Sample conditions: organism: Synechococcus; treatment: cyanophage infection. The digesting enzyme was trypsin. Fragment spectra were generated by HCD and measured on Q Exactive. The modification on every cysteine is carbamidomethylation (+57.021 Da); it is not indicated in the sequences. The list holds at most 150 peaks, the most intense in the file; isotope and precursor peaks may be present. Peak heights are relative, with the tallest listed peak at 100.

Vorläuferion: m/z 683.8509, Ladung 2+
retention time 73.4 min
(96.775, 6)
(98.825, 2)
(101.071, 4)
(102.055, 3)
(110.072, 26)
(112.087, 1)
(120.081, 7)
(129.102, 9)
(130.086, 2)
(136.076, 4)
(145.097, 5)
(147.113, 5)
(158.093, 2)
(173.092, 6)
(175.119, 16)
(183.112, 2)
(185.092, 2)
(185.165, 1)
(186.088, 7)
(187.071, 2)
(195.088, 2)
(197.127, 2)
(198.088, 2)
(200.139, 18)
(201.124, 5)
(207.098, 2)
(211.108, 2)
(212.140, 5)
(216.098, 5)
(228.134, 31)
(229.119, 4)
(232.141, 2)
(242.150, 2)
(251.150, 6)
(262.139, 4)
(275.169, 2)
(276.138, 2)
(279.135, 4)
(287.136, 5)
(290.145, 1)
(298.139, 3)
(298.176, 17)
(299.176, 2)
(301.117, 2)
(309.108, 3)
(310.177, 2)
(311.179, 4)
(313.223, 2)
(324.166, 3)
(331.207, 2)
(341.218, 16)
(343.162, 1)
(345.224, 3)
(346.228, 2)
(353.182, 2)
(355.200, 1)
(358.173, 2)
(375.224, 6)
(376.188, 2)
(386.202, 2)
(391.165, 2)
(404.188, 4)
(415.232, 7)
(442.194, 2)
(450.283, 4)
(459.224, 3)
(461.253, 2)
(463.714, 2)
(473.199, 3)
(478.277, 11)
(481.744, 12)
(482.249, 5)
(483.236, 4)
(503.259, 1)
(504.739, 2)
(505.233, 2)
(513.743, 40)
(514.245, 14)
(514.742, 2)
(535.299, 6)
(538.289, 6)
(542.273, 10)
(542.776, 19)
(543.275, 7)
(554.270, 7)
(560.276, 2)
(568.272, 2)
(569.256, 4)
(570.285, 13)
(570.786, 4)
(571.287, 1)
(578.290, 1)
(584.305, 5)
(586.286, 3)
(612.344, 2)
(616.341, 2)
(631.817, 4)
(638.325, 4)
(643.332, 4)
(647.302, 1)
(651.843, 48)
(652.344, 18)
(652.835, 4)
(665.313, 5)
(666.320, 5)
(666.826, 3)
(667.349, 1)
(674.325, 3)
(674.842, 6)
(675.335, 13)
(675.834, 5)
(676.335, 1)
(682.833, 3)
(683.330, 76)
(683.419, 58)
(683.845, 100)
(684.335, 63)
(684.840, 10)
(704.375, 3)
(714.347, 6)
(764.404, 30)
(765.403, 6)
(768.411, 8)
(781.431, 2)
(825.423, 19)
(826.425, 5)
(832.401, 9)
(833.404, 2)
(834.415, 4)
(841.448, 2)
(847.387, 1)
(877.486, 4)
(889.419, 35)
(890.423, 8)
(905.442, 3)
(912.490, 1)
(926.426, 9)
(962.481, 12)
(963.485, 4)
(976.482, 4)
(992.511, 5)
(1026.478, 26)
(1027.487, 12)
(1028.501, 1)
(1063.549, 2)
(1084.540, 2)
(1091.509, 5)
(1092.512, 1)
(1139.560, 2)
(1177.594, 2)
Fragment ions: 175.119 (y1+) | 232.141 (y2+) | 331.207 (y3+) | 832.401 (y7+) | 889.419 (y8+) | 1026.478 (y9+) | 513.743 (y9++) | 1139.560 (y10+) | 570.285 (y10++) | 228.134 (b2+) | 341.218 (b3+) | 478.277 (b4+) | 535.299 (b5+) | 158.093 (y1-NH3+) | 825.423 (y8-CH4SO+) | 962.481 (y9-CH4SO+) | 481.744 (y9-CH4SO++) | 504.739 (y9-H2O++) | 505.233 (y9-NH3++) | 538.289 (y10-CH4SO++) | 211.108 (b2-NH3+) | 461.253 (b4-NH3+) | 200.139 (a2+) | 313.223 (a3+) | 450.283 (a4+) | 674.842 (precursor-H2O++) | 675.335 (precursor-NH3++) | 683.845 (precursor++) | 101.071 (imm Q) | 102.055 (imm E) | 110.072 (imm H) | 112.087 (imm R-NH3) | 482.249 (y9-CH4SO++ M+1) | 514.245 (y9++ M+1) | 514.742 (y9++ M+2) | 570.786 (y10++ M+1) | 571.287 (y10++ M+2) | 675.834 (precursor-NH3++ M+1) | 676.335 (precursor-NH3++ M+2) | 826.425 (y8-CH4SO+ M+1) | 833.404 (y7+ M+1) | 890.423 (y8+ M+1) | 963.485 (y9-CH4SO+ M+1) | 1027.487 (y9+ M+1)
First choice: NLLHGPM[+15.9949]QEVGR
Certainty: leaning, 65%
Close rivals: NLIHGPM[+15.9949]QDLGR (doubtful, 10%); none of these (doubtful, 25%)
Different peptides fit this precursor.